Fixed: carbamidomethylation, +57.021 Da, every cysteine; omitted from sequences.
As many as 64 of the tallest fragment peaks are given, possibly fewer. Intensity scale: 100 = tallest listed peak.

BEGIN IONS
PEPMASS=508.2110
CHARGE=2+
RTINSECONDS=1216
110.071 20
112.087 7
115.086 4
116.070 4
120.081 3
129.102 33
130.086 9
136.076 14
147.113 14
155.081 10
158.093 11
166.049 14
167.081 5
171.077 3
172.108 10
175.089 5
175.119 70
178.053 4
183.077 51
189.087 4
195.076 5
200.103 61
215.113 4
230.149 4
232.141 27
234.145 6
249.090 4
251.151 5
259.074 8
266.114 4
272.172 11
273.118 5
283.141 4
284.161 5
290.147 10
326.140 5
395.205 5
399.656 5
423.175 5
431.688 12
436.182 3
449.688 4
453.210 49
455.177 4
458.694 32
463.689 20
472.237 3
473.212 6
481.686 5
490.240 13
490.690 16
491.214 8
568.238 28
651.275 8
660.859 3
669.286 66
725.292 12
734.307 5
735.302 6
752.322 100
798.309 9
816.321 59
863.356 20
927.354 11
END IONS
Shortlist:
* AQM[Oxidation]TDYDR	99%
Mods: oxidation on M3 | Share of listed intensity explained: 62% | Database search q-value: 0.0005 | Source protein: Large ribosomal subunit protein eL14 (RpL14, Q5UAS4) | Taxon: Bombyx mori | Neutral mass: 1014.407 Da | Order taken from the database: A1-Q2
Identified fragments: 752.322 (y6-64); 175.119 (y1); 669.286 (y5); 200.103 (b2); 816.321 (y6); 183.077 (b2-17); 453.210 (y3); 568.238 (y4); 463.689 (y7-18(2+)); 136.076 (imm Y); 158.093 (y1-17); 927.354 (y7-17); 290.147 (y2); 172.108 (a2); 798.309 (y6-18); 651.275 (y5-18); 112.087 (imm R-17); 326.140 (y5-18(2+)); 399.656 (y6-18(2+)); 273.118 (y2-17); 283.141 (b3-64); 249.090 (M[Oxidation]T internal); 436.182 (y3-17)

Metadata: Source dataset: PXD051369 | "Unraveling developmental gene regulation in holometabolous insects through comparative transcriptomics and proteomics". organism=Bombyx mori. The sample: material: whole animal; time: pupa, day 3 post-pupation; stage: pupa. The protein sample was treated with trypsin for digestion. The peptide ions were fragmented by HCD; the mass spectrometer was Orbitrap Exploris 480.